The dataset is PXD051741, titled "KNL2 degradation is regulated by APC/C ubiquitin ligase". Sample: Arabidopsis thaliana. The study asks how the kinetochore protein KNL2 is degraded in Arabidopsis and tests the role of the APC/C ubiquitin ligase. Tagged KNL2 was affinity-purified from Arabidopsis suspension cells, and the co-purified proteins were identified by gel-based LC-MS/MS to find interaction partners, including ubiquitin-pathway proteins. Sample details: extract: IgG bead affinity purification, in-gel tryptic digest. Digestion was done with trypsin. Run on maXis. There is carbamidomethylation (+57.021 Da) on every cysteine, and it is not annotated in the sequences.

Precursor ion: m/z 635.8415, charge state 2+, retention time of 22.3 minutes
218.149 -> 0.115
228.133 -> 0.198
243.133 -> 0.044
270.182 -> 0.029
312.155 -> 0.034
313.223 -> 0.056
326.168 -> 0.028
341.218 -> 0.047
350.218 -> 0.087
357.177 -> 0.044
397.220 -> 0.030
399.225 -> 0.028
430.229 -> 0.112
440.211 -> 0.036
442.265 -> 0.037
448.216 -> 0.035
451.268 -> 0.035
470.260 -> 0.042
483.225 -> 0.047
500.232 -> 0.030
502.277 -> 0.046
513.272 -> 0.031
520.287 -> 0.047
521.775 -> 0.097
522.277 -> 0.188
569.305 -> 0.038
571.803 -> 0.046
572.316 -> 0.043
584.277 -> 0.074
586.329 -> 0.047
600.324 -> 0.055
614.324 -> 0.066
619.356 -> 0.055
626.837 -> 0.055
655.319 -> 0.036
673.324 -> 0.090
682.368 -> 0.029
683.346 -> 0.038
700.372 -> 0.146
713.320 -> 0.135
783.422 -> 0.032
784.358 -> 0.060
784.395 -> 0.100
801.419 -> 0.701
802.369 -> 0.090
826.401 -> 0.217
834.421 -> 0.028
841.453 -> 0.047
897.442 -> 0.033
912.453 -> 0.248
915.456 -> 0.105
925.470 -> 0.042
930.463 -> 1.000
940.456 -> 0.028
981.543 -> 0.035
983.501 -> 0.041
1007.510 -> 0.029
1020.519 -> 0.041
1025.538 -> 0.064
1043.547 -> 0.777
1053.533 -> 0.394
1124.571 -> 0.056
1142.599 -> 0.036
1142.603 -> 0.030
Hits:
1) LNIENRTAPDK [high]
2) LNIENTRAPDK [very low]
The peaks leave doubt about the order of one residue pair.
Modified residues: none | Calculated monoisotopic mass: 1269.6677 Da | Precursor error: +0.6 ppm | Explained intensity: 57% | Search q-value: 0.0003 | Source protein: ZCF37 (C24_LOCUS1020, A0A5S9TNG5) | Residues: 193-203 | Organism: Arabidopsis thaliana | Neutral mass: 1269.668 Da
Peak annotations, assuming the first: {"b2": 228.133, "int IE": 243.133, "a3": 313.223, "b3": 341.218, "int NIE": 357.177, "y4": 430.229, "a4": 442.265, "b4": 470.260, "y9++": 522.277, "precursor-H2O++": 626.837, "y7-NH3": 784.395, "y7": 801.419, "b7": 841.453, "y8-H2O": 912.453, "y8": 930.463, "y9-H2O": 1025.538, "y9": 1043.547, "b10": 1124.571}